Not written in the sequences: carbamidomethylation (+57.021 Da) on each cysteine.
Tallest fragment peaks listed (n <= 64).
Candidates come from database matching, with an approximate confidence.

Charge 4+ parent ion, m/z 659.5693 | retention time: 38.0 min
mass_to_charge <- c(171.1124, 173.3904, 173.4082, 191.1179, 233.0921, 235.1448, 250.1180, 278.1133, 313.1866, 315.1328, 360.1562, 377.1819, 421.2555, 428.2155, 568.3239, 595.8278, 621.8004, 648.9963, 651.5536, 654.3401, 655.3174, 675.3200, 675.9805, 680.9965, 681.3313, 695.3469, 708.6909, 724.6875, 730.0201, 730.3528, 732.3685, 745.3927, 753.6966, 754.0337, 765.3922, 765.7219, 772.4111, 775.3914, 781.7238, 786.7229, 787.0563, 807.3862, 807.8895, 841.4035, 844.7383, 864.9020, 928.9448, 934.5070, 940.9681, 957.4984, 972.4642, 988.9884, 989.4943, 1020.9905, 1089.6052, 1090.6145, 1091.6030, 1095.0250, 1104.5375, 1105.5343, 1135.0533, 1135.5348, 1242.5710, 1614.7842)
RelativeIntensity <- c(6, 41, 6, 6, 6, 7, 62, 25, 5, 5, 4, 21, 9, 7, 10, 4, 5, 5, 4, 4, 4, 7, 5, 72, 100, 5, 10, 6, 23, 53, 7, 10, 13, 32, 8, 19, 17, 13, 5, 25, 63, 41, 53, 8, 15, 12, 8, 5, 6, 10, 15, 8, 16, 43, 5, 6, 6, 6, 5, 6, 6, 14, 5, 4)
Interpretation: NYVAFPSKDPQFHM(+15.99)NAGFFVFR
ID confidence: very high, 99%
PTMs: oxidation on M14
Monoisotopic mass: 2634.2478 Da
Precursor mass error: +0.1 ppm
Protein match: Uncharacterized protein (FEAC_18960, A0A0D8FVY4)
Protein positions: 143-164
Species: Ferrimicrobium acidiphilum
Measured neutral mass: 2634.248 Da
Stretches of unproven order: N1-Y2, P10-H13, N15-A16, G17-F18, V20-R22
What each peak is: VA internal at 171.1124, a(2) at 250.1180, b(2) at 278.1133, PSK internal at 313.1866, b(3)-NH3 at 360.1562, b(3) at 377.1819, y(3) at 421.2555, PSKD internal at 428.2155, y(4) at 568.3239, precursor-NH3⁴⁺ at 655.3174, b(6)-NH3 at 675.3200, y(17)³⁺ at 680.9965, y(17)³⁺ M+1 at 681.3313, y(18)³⁺ at 730.0201, y(18)³⁺ M+1 at 730.3528, y(19)³⁺ at 753.6966, y(19)³⁺ M+1 at 754.0337, y(6) at 772.4111, y(13)-CH4SO²⁺ at 775.3914, y(20)³⁺ at 786.7229, y(20)³⁺ M+1 at 787.0563, y(13)²⁺ at 807.3862, y(13)²⁺ M+1 at 807.8895, y(14)²⁺ at 864.9020, y(15)²⁺ at 928.9448, y(8) at 957.4984, y(16)²⁺ at 972.4642, y(17)-CH4SO²⁺ at 988.9884, y(17)-CH4SO²⁺ M+1 at 989.4943, y(17)²⁺ at 1020.9905, y(9) at 1104.5375, y(9) M+1 at 1105.5343

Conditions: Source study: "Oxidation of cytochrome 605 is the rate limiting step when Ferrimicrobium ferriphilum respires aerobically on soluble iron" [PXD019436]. The sample was prepared from Ferrimicrobium acidiphilum DSM 19497. Conditions of this sample: run type: fraction series; strain: DSM 19497; material: cells; fraction: basic reverse phase fraction 04. Proteolysis was carried out with trypsin. The mass spectrometer used was Orbitrap Fusion, with HCD as the fragmentation method.